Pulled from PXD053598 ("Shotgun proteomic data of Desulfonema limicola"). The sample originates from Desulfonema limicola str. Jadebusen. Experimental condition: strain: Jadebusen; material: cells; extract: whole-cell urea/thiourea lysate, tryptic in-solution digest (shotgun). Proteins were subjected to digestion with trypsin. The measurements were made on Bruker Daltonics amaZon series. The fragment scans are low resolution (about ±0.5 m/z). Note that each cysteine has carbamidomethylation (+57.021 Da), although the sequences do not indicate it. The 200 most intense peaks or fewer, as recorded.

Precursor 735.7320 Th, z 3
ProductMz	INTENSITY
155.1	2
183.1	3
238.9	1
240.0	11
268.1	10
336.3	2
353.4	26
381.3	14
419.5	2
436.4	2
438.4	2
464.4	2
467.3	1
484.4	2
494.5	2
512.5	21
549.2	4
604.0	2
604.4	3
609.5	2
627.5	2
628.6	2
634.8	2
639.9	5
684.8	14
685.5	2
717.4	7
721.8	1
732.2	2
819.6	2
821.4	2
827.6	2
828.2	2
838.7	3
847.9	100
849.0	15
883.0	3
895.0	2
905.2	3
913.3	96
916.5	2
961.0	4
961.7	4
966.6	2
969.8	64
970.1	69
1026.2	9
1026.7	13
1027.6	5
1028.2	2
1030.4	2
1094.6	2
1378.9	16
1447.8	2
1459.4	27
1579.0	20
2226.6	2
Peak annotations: b2 155.1 | b3 268.1 | a4 353.4 | b4 381.3 | b5 512.5 | b6 627.5 | y19 3+ 684.8 | b8 827.6 | y16-H2O 2+ 838.7 | y16 2+ 847.9 | y17 2+ 913.3 | y18 2+ 969.8 | y19 2+ 1026.2 | y13 1378.9 | y15 1579.0
Hits:
  GPILMDTVTALATLGETMDKK	highly likely, 90%
Molecular formula: C95H165N23O32S2 | Bond coverage: 6 of 20 | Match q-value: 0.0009 | Protein: AprA (aprA, A6YCU1) | Measured neutral mass: 2204.174 Da | Order not fixed by the main ion series: G1-P2, T7-V8, T9-K21